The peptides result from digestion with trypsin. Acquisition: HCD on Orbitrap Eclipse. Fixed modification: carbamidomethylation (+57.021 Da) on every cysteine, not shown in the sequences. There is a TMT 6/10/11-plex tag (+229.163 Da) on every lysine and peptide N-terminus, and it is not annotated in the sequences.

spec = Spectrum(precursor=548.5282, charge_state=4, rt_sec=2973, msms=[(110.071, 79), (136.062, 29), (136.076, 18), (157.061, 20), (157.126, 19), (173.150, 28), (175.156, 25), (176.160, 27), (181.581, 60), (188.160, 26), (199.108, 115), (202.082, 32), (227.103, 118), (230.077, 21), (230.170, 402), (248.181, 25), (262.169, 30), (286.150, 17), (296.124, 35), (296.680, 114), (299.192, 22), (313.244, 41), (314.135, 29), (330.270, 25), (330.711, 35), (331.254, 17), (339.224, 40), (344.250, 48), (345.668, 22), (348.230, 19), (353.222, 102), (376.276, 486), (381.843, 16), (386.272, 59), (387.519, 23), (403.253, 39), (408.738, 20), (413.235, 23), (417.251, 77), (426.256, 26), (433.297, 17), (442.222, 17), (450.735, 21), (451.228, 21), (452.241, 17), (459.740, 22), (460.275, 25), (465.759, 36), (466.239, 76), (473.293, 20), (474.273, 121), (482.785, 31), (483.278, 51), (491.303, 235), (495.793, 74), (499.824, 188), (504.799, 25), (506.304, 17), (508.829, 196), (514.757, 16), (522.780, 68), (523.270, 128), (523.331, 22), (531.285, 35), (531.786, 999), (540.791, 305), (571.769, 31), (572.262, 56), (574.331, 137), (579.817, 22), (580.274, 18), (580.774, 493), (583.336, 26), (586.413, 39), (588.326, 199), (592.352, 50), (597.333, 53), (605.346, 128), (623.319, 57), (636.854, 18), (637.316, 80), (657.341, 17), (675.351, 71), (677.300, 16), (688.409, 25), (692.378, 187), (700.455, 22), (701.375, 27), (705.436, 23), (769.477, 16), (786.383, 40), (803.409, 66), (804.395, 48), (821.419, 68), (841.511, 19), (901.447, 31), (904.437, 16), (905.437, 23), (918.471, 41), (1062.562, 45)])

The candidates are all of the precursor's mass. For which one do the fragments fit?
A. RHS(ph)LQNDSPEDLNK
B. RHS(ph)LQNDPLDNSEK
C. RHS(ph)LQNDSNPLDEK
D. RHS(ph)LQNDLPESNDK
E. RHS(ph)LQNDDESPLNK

Answer: D
Number of matched b and y ions: 10 for A, 13 for B, 11 for C, 16 for D and 11 for E.

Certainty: 99%
Peak assignments:
376.276 y1
491.303 y2
605.346 y3
692.378 y4
821.419 y5
918.471 y6
459.740 y6^2
386.272 b1
523.331 b2
262.169 b2^2
345.668 b3^2
803.409 b4
466.239 b5^2
580.774 b7^2
387.519 b7^3
637.316 b8^2
473.293 y2-H2O
474.273 y2-NH3
675.351 y4-NH3
804.395 y5-NH3
901.447 y6-NH3
450.735 y6-H2O^2
451.228 y6-NH3^2
506.304 b2-NH3
592.352 b3-H3PO4
296.680 b3-H3PO4^2
705.436 b4-H3PO4
786.383 b4-NH3
353.222 b4-H3PO4^2
417.251 b5-H3PO4^2
1062.562 b7-H3PO4
531.786 b7-H3PO4^2
571.769 b7-H2O^2
572.262 b7-NH3^2
636.854 b9-H3PO4^2
701.375 b10-H3PO4^2
199.108 internal-PE-CO
202.082 internal-SN
227.103 internal-PE
230.077 internal-ND
296.124 internal-PES-H2O
314.135 internal-PES
110.071 imm. H
230.170 intact tag